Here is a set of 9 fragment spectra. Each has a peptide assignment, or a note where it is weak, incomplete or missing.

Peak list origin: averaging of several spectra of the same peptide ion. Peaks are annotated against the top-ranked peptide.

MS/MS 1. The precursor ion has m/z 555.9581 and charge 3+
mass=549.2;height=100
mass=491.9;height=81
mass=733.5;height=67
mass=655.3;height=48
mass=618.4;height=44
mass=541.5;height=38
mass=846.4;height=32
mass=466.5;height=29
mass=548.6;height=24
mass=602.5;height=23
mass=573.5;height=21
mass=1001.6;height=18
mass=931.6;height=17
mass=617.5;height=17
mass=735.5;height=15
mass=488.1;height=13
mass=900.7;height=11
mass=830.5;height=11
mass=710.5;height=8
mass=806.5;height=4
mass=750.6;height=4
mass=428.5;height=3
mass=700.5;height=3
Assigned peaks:
y_5: 549.2
y_7: 735.5
b_3: 618.4
b_4: 733.5
b_5: 830.5
b_6: 931.6
b_6++: 466.5
y_11-H2O++: 573.5
Potential peptides:
* [+304.2054]-VVDDPTSVDGTTR 0.90

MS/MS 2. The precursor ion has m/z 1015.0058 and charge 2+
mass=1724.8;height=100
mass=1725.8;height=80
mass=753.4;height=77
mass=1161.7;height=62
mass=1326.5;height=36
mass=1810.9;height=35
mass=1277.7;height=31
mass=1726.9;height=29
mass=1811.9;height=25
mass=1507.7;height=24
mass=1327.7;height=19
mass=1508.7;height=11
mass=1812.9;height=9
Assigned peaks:
y_7: 1161.7
b_4: 753.4
b_10: 1507.7
b_9-H2O: 1326.5
b_9-H2O isotope: 1327.7
b_10 isotope: 1508.7
Potential peptides:
* [+304.2054]-SMDDDEVFTYAK[+304.2054] 0.90

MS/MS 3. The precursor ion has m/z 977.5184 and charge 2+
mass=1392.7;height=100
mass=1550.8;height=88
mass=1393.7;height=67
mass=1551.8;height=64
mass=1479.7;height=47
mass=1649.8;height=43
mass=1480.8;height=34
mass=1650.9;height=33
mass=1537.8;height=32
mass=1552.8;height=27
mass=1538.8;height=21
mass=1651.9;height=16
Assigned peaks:
y_12: 1392.7
y_13: 1479.7
y_14: 1550.8
b_12: 1537.8
y_12 isotope: 1393.7
y_13 isotope: 1480.8
b_12 isotope: 1538.8
y_14 isotope: 1551.8
Potential peptides:
* [+304.2054]-VASPAQAQEVHDELR 0.90

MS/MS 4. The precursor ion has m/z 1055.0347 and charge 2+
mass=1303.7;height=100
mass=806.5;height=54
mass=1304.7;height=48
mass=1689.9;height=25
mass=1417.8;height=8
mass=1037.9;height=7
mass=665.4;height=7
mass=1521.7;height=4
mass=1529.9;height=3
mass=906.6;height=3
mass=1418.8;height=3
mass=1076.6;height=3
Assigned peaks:
y_12: 1303.7
y_14: 1529.9
y_15: 1689.9
b_4: 806.5
b_11: 1521.7
a_3: 665.4
y_12 isotope: 1304.7
Potential peptides:
* [+304.2054]-DC[+57.0215]LLPMGITSENVAER 0.90

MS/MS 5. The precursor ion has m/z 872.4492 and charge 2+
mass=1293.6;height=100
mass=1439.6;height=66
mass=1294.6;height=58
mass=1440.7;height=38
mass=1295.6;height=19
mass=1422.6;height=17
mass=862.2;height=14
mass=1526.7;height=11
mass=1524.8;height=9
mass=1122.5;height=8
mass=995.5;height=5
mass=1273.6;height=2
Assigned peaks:
y_6: 995.5
b_9: 1293.6
b_9 isotope: 1294.6
Potential peptides:
* [+304.2054]-NSWGADWGDK[+304.2054] 0.60

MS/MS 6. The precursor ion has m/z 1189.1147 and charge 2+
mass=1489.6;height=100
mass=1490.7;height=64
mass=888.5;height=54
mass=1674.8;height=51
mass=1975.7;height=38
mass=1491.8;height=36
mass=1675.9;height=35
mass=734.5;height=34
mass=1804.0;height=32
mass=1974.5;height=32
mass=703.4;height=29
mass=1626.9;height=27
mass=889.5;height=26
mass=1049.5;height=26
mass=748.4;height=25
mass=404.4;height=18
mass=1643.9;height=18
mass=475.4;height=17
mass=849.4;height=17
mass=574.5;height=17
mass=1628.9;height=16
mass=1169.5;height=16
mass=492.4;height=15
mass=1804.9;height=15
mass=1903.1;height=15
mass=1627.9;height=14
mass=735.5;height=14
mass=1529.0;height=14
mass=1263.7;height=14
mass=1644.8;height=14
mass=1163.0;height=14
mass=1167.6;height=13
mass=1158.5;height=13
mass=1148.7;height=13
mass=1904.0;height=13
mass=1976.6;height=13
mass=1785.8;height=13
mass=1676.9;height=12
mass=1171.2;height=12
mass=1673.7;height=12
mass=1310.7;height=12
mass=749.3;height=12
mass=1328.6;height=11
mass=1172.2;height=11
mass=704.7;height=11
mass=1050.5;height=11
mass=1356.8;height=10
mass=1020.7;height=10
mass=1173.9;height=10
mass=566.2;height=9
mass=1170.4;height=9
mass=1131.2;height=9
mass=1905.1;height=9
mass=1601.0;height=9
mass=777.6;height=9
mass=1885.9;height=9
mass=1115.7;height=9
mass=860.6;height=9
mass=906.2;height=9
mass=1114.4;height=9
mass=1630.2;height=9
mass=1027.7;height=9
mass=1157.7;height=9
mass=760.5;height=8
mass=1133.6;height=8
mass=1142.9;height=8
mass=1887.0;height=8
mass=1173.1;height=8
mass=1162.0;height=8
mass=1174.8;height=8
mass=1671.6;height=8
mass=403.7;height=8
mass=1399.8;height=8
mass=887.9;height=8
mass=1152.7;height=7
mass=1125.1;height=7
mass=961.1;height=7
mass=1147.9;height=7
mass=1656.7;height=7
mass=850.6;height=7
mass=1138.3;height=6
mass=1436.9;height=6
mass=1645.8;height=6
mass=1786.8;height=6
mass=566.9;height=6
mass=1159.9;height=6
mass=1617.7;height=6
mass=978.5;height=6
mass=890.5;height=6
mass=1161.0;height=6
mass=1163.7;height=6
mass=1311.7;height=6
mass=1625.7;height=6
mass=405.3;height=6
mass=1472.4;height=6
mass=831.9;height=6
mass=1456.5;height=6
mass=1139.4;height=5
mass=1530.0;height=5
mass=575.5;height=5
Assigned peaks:
y_4: 492.4
y_6: 734.5
y_7: 849.4
y_8: 978.5
y_9: 1049.5
y_11: 1263.7
y_13: 1489.6
y_14: 1617.7
y_15: 1674.8
y_16: 1804.0
y_17: 1903.1
b_1: 404.4
b_2: 475.4
b_3: 574.5
b_4: 703.4
b_5: 760.5
b_6: 888.5
b_10: 1328.6
b_11: 1399.8
b_12: 1529.0
b_13: 1643.9
y_16-H2O: 1785.8
b_10-H2O: 1310.7
b_13-H2O: 1625.7
b_13-NH3: 1626.9
a_6: 860.6
b_15 or y_17-NH3: 1885.9
b_3 isotope: 575.5
y_6 isotope: 735.5
b_6 isotope: 889.5
y_9 isotope: 1050.5
y_13 isotope: 1490.7
b_12 isotope: 1530.0
b_13-NH3 isotope: 1627.9
b_13 isotope: 1644.8
y_15 isotope: 1675.9
y_16 isotope: 1804.9
y_17 isotope: 1904.0
Potential peptides:
* [+304.2054]-VAVEGQPETIAEDIESMVR 0.99

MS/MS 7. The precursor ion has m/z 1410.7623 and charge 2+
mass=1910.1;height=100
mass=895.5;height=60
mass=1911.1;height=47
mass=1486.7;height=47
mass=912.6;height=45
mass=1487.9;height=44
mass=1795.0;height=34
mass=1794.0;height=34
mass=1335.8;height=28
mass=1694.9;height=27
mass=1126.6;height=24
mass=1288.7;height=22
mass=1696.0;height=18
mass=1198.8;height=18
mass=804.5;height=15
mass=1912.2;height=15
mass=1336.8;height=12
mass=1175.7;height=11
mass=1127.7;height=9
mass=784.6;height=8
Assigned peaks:
y_4: 784.6
y_5: 912.6
y_7: 1126.6
b_4: 804.5
b_8: 1288.7
b_10: 1486.7
b_12: 1694.9
b_13: 1794.0
y_5-NH3: 895.5
y_7 isotope: 1127.7
b_10 isotope: 1487.9
b_12 isotope: 1696.0
b_13 isotope: 1795.0
Potential peptides:
* [+304.2054]-AIWEELQNVVHAVDQMTTK[+304.2054] 0.90

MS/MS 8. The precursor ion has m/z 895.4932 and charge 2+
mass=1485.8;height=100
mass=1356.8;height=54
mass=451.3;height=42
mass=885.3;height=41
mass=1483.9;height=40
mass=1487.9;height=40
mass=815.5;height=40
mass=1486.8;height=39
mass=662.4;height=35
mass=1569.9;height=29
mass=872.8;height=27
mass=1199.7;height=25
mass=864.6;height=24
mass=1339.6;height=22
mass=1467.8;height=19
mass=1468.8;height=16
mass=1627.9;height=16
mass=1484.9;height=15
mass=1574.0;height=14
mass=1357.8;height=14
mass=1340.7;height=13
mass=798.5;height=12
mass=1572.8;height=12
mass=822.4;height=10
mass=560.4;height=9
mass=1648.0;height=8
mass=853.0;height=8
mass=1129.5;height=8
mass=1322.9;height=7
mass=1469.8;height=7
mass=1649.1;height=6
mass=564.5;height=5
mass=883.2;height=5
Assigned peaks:
y_1: 451.3
y_9: 1356.8
b_3: 662.4
b_9: 1339.6
b_9-NH3: 1322.9
b_9 isotope: 1340.7
y_9 isotope: 1357.8
Potential peptides:
* [+304.2054]-EVENSISEFK[+304.2054] 0.90

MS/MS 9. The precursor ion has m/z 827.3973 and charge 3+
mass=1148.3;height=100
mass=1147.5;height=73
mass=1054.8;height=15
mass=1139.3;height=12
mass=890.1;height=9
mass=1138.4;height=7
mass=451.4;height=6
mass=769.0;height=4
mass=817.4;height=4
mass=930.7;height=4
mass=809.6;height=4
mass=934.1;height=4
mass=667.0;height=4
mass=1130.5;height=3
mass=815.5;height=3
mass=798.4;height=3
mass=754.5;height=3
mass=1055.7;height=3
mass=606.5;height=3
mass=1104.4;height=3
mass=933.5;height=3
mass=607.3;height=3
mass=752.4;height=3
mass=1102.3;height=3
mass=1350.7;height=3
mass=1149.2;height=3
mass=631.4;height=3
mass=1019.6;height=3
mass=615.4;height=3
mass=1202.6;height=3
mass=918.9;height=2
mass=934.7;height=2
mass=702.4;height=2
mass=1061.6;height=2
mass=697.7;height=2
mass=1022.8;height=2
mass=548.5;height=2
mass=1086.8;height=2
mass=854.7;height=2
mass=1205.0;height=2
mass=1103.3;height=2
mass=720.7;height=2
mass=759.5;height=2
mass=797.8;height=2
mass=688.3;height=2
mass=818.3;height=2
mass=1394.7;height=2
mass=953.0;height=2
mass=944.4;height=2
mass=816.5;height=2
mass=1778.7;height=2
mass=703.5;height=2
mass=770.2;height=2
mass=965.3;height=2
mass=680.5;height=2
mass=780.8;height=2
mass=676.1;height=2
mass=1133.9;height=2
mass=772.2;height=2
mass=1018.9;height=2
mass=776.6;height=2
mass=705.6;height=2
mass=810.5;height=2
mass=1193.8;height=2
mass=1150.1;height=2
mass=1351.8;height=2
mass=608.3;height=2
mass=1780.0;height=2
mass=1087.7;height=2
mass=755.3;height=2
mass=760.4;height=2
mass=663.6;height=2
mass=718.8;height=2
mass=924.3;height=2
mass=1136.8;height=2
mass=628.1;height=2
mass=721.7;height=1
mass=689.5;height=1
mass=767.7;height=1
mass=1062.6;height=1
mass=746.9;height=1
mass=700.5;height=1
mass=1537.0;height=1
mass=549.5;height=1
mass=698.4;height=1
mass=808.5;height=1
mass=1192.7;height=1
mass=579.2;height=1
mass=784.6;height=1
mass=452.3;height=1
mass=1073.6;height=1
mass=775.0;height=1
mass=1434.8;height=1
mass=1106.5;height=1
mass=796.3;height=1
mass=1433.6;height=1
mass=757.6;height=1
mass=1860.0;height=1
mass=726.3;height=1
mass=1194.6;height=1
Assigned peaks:
y_7: 615.4
y_10: 944.4
y_12: 1130.5
b_3: 606.5
b_6: 930.7
b_7: 1061.6
b_10: 1350.7
b_12++: 769.0
b_14++: 890.1
b_15++: 933.5
b_18++: 1054.8
b_20++: 1147.5
b_16-H2O++: 953.0
b_7 isotope: 1062.6
b_10 isotope: 1351.8
Potential peptides:
* [+304.2054]-MGINPIMMSAGELESGNAGEPA 0.90

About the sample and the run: The sample analysed here came from Arabidopsis thaliana. Frag. method: CID. Fragment masses are of low resolution, good to about 0.5 m/z.